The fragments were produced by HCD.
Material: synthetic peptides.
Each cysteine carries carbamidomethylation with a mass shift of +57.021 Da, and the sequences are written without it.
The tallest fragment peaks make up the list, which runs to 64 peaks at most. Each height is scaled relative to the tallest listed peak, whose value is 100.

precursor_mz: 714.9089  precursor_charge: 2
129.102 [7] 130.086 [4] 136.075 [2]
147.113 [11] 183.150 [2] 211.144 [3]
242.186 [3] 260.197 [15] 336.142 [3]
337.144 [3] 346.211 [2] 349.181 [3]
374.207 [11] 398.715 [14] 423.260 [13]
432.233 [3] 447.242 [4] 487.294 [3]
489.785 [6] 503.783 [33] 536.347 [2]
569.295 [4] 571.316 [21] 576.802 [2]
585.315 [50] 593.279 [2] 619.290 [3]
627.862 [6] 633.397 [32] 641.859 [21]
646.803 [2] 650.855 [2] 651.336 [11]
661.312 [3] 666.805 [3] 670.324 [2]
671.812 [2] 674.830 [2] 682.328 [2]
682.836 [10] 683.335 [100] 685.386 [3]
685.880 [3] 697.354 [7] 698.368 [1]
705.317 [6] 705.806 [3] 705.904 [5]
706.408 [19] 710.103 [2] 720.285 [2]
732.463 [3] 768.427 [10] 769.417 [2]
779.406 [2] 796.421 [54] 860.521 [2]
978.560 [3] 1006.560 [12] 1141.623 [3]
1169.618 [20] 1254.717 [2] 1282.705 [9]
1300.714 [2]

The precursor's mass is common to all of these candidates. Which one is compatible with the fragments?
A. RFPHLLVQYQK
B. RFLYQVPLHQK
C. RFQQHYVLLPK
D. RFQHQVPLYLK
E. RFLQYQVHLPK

Answer: D, RFQHQVPLYLK. Per candidate, the matched b and y ions number 3 for A, 3 for B, 7 for C, 20 for D and 3 for E.

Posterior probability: 0.99
Marked peaks: y1 at 147.113 | y2 at 260.197 | y3 at 423.260 | y4 at 536.347 | y5 at 633.397 | y6 at 732.463 | y7 at 860.521 | b3 at 432.233 | b4 at 569.295 | b5 at 697.354 | b5 2+ at 349.181 | b6 at 796.421 | b6 2+ at 398.715 | b7 2+ at 447.242 | b8 at 1006.560 | b8 2+ at 503.783 | b9 at 1169.618 | b9 2+ at 585.315 | b10 at 1282.705 | b10 2+ at 641.859 | y1-H2O at 129.102 | y1-NH3 at 130.086 | y2-H2O at 242.186 | b9-NH3 2+ at 576.802 | a6 at 768.427 | a8 at 978.560 | a9 at 1141.623 | a10 at 1254.717 | precursor-H2O 2+ at 705.904 | int(PL-CO) at 183.150 | int(PL) at 211.144 | int(PLY) at 374.207 | int(PLYL) at 487.294 | immonium Y at 136.075